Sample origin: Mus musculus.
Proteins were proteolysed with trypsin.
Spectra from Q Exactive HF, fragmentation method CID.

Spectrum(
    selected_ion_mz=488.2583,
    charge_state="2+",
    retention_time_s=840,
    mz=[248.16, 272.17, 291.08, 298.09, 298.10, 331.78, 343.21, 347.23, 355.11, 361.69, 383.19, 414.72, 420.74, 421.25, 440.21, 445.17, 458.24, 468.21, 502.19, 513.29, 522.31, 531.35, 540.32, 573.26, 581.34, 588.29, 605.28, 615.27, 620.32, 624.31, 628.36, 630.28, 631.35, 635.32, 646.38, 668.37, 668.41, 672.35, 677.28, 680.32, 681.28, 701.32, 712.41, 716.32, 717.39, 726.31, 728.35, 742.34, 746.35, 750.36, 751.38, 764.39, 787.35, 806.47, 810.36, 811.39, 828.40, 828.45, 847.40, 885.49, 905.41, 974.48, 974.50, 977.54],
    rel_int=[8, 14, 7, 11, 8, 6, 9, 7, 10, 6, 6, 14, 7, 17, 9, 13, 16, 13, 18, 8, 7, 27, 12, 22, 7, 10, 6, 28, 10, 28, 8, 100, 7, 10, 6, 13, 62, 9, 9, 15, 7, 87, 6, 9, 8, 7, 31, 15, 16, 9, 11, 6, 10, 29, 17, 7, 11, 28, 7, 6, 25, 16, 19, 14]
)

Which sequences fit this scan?
FC(cam)HGILTK
Match confidence: 99%
Other contenders: none

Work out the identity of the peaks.
  248.16 y2
  531.35 y5
  668.41 y6
  828.45 y7
  414.72 y7 2+
  445.17 b3
  502.19 b4
  615.27 b5
  728.35 b6
  811.39 b7-H2O
  468.21 int C(cam)HGI

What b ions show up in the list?
b3, b4, b5 and b6.

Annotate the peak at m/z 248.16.
The peak at m/z 248.16 belongs to y2, i.e. the last 2 residues (TK), charge 1+.

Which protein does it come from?
Golgi apparatus protein 1 (Glg1, Q61543), residues 945 to 952.